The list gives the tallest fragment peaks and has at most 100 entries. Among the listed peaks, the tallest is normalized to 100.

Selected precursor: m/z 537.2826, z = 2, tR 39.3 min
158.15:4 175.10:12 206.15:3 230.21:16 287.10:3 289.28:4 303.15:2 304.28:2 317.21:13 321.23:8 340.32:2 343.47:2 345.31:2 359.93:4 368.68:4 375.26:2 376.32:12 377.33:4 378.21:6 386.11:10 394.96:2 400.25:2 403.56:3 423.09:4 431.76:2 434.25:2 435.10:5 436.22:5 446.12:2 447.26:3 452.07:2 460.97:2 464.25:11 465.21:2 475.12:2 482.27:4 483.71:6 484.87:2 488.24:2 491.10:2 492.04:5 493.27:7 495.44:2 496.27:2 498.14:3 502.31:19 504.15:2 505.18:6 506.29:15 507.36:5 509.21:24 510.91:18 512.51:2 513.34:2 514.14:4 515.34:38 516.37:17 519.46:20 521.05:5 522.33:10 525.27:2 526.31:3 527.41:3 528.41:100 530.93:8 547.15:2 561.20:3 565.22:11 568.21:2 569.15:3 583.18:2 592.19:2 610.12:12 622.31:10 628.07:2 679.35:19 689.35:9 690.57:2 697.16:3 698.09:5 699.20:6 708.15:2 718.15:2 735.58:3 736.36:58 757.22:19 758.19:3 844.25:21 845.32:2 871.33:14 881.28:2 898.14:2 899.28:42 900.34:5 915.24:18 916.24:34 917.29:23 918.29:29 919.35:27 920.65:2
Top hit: (tmt)-SFTGGGYR
Reliability: near certain, 99%
Mods: a TMT 6/10/11-plex tag on the N-terminus
Elemental formula: C45[13C]4H73N12[15N]O14
Mass error: +0.2 ppm
Explained intensity: 40%
From protein: UBX domain-containing protein 2B (Ubxn2b, Q0KL01)
Location: 114-121
Taxon: Mus musculus
Neutral mass: 1072.551 Da
Marked peaks: prec-H2O++ = 528.41 | b6+ = 736.36 | b7+ = 899.28 | y5+ = 509.21 | y7+ = 757.22 | b5+ = 679.35 | b1+ = 317.21 | y6+ = 610.12 | y1+ = 175.10 | b3+ = 565.22 | b2+ = 464.25 | b4+ = 622.31 | y3-NH3+ = 378.21 | b7+ 13C = 900.34 | a2+ = 436.22 | y1-NH3+ = 158.15 | y7+ 13C = 758.19 | b2+ 13C = 465.21

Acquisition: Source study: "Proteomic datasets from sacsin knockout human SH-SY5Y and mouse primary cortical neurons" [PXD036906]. Organism of origin: Mus musculus. Peptides were generated by digestion with trypsin. For these spectra the fragmentation method was CID. The fragment scans are low resolution (about ±0.5 m/z).